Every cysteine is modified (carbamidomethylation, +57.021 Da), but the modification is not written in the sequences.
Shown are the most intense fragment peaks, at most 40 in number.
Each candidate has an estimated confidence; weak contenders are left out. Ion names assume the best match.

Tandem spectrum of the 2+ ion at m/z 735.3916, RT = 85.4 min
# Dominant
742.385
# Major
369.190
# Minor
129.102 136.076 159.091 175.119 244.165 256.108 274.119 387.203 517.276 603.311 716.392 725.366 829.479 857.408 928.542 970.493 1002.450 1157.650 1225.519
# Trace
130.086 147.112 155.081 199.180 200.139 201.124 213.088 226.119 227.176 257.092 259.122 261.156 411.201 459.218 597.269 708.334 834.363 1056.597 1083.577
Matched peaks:
742.385 → y7
369.190 → b3-H2O
857.408 → y8
159.091 → immonium W
256.108 → b2-H2O
970.493 → y9
274.119 → b2
517.276 → y5
129.102 → y1-H2O
725.366 → y7-NH3
387.203 → b3
226.119 → int(PQ)
199.180 → int(LL-CO)
1083.577 → y10
147.112 → y1
411.201 → int(PQGQ)
130.086 → y1-NH3
201.124 → int(SL)
261.156 → y2
227.176 → int(LL)
213.088 → int(DP)
Ranked matches: {"WSLLIDPQGQANK": 0.99}
PTMs: none
Calculated mass: 1468.7674 Da
Precursor error: +0.8 ppm
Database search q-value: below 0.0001
From protein: AAA+ ATPase domain-containing protein (g.20111, A0A1B6F6A7)
Position in protein: 1487-1499
Neutral mass: 1468.769 Da
Order taken from the database: W1-S2, P7-Q8, G9-A11
Probable co-eluting peptide: LAQTQVLLAEIDR, charge 2, m/z 735.42; its peaks: y1 175.119, y5 603.311, y6 716.392, y7 829.479, y8 928.542, y10 1157.650

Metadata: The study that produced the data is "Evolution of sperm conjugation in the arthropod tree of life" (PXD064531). For digestion, trypsin was used. The mass spectrometer was Orbitrap Fusion Lumos.